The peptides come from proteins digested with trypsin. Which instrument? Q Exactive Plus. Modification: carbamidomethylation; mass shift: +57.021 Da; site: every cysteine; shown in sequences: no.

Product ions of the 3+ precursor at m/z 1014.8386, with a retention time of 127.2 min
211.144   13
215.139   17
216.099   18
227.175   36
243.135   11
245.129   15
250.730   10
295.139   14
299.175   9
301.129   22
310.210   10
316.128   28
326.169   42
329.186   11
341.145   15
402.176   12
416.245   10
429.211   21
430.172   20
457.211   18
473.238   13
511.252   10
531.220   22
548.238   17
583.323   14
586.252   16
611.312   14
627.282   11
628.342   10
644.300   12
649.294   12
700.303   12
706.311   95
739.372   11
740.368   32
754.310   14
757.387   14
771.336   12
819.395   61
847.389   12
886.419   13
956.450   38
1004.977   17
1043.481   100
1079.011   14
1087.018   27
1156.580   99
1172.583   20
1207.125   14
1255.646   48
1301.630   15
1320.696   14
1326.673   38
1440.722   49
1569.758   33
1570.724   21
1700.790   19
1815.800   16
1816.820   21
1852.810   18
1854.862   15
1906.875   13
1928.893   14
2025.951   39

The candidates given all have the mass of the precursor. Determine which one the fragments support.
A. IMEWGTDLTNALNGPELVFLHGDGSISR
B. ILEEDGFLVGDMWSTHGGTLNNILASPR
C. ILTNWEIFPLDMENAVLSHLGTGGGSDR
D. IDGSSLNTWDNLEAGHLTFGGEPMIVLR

ILTNWEIFPLDMENAVLSHLGTGGGSDR, labeled C.

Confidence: 0.99
Marked peaks: 211.144 = internal PL | 215.139 = internal LT | 216.099 = internal TN | 227.175 = b2 | 243.135 = internal EI | 245.129 = internal FP | 301.129 = internal NW | 310.210 = b3-H2O | 316.128 = internal WE | 326.169 = internal PLD | 402.176 = internal TNW | 429.211 = internal WEI | 430.172 = internal NWE | 457.211 = internal PLDM | 473.238 = internal FPLD | 531.220 = y6-NH3 | 548.238 = y6 | 586.252 = internal PLDME | 611.312 = b5-NH3 | 628.342 = b5 | 649.294 = y7 | 706.311 = y8 | 739.372 = b6-H2O | 740.368 = b6-NH3 | 757.387 = b6 | 819.395 = y9 | 956.450 = y10 | 1004.977 = y20-NH3++ | 1043.481 = y11 | 1087.018 = y21++ | 1156.580 = y12 | 1255.646 = y13 | 1326.673 = y14 | 1440.722 = y15 | 1569.758 = y16 | 1700.790 = y17 | 1815.800 = y18 | 1928.893 = y19 | 2025.951 = y20